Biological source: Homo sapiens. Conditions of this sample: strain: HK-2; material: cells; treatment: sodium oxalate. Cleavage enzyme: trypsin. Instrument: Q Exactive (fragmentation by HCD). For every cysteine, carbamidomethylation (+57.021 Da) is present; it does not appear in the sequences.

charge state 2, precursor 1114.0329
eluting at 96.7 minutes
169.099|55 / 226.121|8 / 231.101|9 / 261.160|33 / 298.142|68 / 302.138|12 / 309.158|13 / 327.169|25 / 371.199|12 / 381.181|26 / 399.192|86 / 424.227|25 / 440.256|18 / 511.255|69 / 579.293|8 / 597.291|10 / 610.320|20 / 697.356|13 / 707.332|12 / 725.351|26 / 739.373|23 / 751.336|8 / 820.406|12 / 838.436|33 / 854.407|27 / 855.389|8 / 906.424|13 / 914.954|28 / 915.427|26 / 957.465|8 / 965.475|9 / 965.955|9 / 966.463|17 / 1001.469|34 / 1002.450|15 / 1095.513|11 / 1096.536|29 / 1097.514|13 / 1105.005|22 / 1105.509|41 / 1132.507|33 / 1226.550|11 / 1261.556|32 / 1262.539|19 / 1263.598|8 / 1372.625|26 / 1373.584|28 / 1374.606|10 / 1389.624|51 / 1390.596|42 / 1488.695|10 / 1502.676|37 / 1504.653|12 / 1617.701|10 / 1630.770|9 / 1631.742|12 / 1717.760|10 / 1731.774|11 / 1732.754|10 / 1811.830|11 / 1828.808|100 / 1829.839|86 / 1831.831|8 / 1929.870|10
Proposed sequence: PAETPTQIQEMFDEVSYNK, 0.99
Modifications: none
Chemical formula: C97H147N23O35S
Precursor error: +16.2 ppm
Intensity explained: 70%
Bond coverage: 16 of 18
From protein: Endoplasmic reticulum aminopeptidase 2 (ERAP2, Q6P179)
Location: 439-457
Species: Homo sapiens
Order not fixed by the main ion series: P1-A2, N18-K19
Marked peaks:
169.099|55 = b2 / 226.121|8 = ? / 231.101|9 = ET internal / 261.160|33 = y2 / 298.142|68 = b3 / 302.138|12 = AET internal / 309.158|13 = PTQ-H2O internal / 327.169|25 = PTQ internal / 371.199|12 = ? / 381.181|26 = b4-H2O / 399.192|86 = b4 / 424.227|25 = y3 / 440.256|18 = PTQI internal / 511.255|69 = y4 / 579.293|8 = b6-H2O / 597.291|10 = b6 / 610.320|20 = y5 / 697.356|13 = a7 / 707.332|12 = b7-H2O / 725.351|26 = b7 / 739.373|23 = y6 / 751.336|8 = ? / 820.406|12 = b8-H2O / 838.436|33 = b8 / 854.407|27 = y7 / 855.389|8 = ? / 906.424|13 = y15-NH3++ / 914.954|28 = ? / 915.427|26 = ? / 957.465|8 = ? / 965.475|9 = y16++ / 965.955|9 = ? / 966.463|17 = ? / 1001.469|34 = y8 / 1002.450|15 = ? / 1095.513|11 = b10 / 1096.536|29 = ? / 1097.514|13 = ? / 1105.005|22 = p-H2O++ / 1105.509|41 = p-NH3++ / 1132.507|33 = y9 / 1226.550|11 = b11 / 1261.556|32 = y10 / 1262.539|19 = ? / 1263.598|8 = ? / 1372.625|26 = ? / 1373.584|28 = ? / 1374.606|10 = ? / 1389.624|51 = y11 / 1390.596|42 = ? / 1488.695|10 = b13 / 1502.676|37 = y12 / 1504.653|12 = ? / 1617.701|10 = b14 / 1630.770|9 = y13 / 1631.742|12 = ? / 1717.760|10 = ? / 1731.774|11 = y14 / 1732.754|10 = ? / 1811.830|11 = y15-NH3 / 1828.808|100 = y15 / 1829.839|86 = ? / 1831.831|8 = ? / 1929.870|10 = y16